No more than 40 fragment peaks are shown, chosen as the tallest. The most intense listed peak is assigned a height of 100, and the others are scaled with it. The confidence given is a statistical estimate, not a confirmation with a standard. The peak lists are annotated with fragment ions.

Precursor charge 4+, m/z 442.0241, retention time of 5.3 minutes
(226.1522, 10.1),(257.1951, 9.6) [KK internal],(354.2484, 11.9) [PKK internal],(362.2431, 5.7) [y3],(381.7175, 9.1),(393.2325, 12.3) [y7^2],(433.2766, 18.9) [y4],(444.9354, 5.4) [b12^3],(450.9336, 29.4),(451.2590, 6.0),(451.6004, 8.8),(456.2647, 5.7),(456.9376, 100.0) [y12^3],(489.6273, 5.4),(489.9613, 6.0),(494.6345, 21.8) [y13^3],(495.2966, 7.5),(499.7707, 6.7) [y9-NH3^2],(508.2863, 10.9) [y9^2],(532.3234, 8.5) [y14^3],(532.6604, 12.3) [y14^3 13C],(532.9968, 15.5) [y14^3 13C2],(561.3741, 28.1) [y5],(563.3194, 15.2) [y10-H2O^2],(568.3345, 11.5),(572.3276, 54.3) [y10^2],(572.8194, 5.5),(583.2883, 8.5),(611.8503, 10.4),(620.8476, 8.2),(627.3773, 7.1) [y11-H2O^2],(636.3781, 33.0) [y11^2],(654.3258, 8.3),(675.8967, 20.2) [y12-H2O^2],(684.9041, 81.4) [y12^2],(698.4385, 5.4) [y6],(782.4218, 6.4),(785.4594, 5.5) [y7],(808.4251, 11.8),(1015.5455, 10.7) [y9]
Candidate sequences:
* AVLLPKKTESHKAKSK (high)
Calculated mass: 1764.0622 Da
Error: +2.9 ppm
Explained intensity: 76%
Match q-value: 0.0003
Protein: Histone H2A type 2-C (H2ac20, Q64523)
Precursor neutral mass: 1764.067 Da

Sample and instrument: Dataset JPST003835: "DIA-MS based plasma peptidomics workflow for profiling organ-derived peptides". The material is from Mus musculus. Sample details: material: hippocampus; extract: endogenous peptide extract. Protease digestion: not performed. The instrument used was timsTOF HT.